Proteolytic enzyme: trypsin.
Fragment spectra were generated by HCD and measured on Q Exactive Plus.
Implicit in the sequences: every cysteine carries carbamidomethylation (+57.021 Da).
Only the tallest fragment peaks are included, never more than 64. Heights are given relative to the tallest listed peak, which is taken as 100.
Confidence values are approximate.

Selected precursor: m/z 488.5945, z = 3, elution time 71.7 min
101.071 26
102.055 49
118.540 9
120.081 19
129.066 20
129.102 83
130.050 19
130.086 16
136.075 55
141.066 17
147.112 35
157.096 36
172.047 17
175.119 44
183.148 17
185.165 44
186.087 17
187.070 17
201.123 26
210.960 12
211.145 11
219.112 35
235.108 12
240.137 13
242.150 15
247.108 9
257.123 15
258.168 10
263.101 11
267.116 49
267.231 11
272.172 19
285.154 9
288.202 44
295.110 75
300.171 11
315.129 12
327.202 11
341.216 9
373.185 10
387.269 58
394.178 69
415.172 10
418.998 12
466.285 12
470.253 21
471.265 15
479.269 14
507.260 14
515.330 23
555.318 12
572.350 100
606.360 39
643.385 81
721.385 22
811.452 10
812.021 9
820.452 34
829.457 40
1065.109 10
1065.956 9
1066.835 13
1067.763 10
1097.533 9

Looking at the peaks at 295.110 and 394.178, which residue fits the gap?
The gap is 99.068, which matches valine (V), residue mass 99.068.

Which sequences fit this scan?
1. YMVIQGEAGQVIR: firm

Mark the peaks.
* 101.07 = Imm-Q
* 102.06 = Imm-E
* 129.07 = internal AG
* 136.08 = Imm-Y
* 175.12 = y1
* 186.09 = internal QG
* 187.07 = internal GE
* 242.15 = internal IQ
* 257.12 = internal AGQ
* 258.17 = y4(2+)
* 267.12 = a2
* 285.15 = internal GQV
* 288.20 = y2
* 295.11 = b2
* 315.13 = internal QGE
* 341.22 = internal VIQ
* 387.27 = y3
* 394.18 = b3
* 470.25 = y9-H2O(2+)
* 479.27 = a4
* 507.26 = b4
* 515.33 = y4
* 555.32 = y5-NH3
* 572.35 = y5
* 643.39 = y6
* 811.45 = y8-H2O
* 829.46 = y8

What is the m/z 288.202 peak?
Assignment for m/z 288.202: y2, i.e. the last 2 residues (IR), charge 1+.

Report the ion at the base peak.
The signal at m/z 572.350 is annotated y5: the last 5 residues (GQVIR), charge 1+.